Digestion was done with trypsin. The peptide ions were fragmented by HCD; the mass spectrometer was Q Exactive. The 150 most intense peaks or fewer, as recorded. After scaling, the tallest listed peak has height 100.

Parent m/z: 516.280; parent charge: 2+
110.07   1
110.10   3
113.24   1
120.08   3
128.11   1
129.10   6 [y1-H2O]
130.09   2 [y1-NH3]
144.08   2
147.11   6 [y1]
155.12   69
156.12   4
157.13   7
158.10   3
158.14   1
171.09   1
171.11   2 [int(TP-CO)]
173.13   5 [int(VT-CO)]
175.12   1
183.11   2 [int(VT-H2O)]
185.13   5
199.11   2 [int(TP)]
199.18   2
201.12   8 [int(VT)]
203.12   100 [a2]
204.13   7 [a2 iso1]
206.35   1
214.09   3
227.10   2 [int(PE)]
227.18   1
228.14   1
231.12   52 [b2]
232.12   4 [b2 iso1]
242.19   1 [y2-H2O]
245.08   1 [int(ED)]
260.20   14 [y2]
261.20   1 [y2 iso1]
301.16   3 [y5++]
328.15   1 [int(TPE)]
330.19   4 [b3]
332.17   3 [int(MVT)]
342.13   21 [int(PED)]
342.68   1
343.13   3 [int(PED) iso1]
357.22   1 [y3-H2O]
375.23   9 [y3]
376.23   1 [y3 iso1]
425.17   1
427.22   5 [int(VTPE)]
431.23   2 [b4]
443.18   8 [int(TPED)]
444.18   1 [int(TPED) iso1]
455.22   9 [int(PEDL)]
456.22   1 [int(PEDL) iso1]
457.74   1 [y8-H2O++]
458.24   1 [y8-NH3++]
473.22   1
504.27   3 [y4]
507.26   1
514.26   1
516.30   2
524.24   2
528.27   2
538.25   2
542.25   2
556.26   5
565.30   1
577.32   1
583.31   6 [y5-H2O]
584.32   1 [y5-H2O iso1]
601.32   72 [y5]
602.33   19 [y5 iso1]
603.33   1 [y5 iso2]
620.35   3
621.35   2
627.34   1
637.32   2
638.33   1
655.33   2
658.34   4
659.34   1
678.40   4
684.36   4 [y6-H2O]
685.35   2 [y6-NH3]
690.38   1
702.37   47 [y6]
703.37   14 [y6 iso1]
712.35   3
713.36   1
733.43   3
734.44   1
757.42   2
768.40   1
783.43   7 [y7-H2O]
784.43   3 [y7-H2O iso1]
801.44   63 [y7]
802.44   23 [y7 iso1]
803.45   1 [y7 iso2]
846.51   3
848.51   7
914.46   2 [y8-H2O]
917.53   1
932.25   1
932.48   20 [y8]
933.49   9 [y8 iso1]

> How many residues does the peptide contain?
Residue count: 9.

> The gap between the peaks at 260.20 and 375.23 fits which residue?
The residue matching the gap of 115.03 is aspartate (D), residue mass 115.03.

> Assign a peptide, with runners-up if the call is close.
VMVTPEDLK 0.99